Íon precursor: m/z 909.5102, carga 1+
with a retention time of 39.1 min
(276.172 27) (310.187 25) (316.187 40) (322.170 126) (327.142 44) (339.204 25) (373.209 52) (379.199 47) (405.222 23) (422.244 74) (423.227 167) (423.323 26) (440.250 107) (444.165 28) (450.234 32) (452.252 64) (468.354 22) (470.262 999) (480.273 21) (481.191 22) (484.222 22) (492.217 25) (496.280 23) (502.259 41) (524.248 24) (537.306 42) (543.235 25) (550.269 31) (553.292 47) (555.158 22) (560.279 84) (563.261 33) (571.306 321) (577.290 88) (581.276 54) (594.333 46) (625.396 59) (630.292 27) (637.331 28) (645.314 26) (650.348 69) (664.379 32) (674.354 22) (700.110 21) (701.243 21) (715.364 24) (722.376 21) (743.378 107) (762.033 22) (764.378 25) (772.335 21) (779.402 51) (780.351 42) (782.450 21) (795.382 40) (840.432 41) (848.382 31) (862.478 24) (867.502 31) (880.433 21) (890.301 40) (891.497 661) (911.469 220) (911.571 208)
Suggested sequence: QPITPGPSI
Reliability: 0.98
Modifications: none; Chemical formula: C41H68N10O13; Calculated mass: 908.4967 Da; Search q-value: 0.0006; Species: Homo sapiens; Measured neutral mass: 908.503 Da
Peak labels:
(276.172 27) [none] (310.187 25) [none] (316.187 40) [y3] (322.170 126) [none] (327.142 44) [none] (339.204 25) [b3] (373.209 52) [y4] (379.199 47) [none] (405.222 23) [none] (422.244 74) [b4-H2O] (423.227 167) [b4-NH3] (423.323 26) [none] (440.250 107) [b4] (444.165 28) [none] (450.234 32) [none] (452.252 64) [y5-H2O] (468.354 22) [none] (470.262 999) [y5] (480.273 21) [none] (481.191 22) [none] (484.222 22) [none] (492.217 25) [none] (496.280 23) [none] (502.259 41) [none] (524.248 24) [none] (537.306 42) [b5] (543.235 25) [none] (550.269 31) [none] (553.292 47) [y6-H2O] (555.158 22) [none] (560.279 84) [none] (563.261 33) [none] (571.306 321) [y6] (577.290 88) [b6-NH3] (581.276 54) [none] (594.333 46) [b6] (625.396 59) [none] (630.292 27) [none] (637.331 28) [none] (645.314 26) [none] (650.348 69) [none] (664.379 32) [none] (674.354 22) [b7-NH3] (700.110 21) [none] (701.243 21) [none] (715.364 24) [none] (722.376 21) [none] (743.378 107) [none] (762.033 22) [none] (764.378 25) [none] (772.335 21) [none] (779.402 51) [none] (780.351 42) [none] (782.450 21) [none] (795.382 40) [none] (840.432 41) [none] (848.382 31) [none] (862.478 24) [none] (867.502 31) [none] (880.433 21) [none] (890.301 40) [none] (891.497 661) [prec-H2O] (911.469 220) [none] (911.571 208) [none]

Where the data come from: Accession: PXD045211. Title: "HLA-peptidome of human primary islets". Source species: Homo sapiens. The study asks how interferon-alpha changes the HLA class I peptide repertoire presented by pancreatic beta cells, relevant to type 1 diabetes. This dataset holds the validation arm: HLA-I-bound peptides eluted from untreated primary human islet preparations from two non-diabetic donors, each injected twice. The sample: material: pancreatic islets; clinical group: non-diabetic donor; treatment: none (untreated); extract: HLA class I-bound peptides (W6/32 immunoprecipitation). Which protease was used? None; the peptides were measured undigested. The experiment used timsTOF SCP as its mass spectrometer.